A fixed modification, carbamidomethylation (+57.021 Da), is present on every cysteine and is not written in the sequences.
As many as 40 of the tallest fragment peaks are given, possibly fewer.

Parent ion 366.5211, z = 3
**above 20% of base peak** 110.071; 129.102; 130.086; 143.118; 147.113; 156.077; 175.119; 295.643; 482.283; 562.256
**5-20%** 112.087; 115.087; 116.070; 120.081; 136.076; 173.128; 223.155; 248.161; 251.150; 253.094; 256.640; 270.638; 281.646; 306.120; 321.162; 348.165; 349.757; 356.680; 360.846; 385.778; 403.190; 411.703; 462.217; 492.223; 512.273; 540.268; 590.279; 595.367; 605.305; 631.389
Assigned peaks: imm H (110.071); imm R-17 (112.087); y2-17^2 (116.070); y1-18 (129.102); y1-17 (130.086); imm Y (136.076); y1 (147.113); y2 (248.161); b5^2 (295.643); b3 (306.120); prec-17^3 (360.846); b4 (462.217); b5 (590.279)
Matches:
#1 (-17.03)-QGHRQPYTK 0.99
PTMs: cyclisation to pyroglutamate on the N-terminus | Elemental formula: C48H72N16O14 | Intensity explained: 49% | Bond coverage: 5 of 8 | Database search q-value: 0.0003 | Observed mass: 1096.541 Da | Residues the ladder does not order: Q1-H3, P6-Y7

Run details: The peptides come from proteins digested with trypsin. Recorded with HCD fragmentation (instrument: Orbitrap Exploris 480).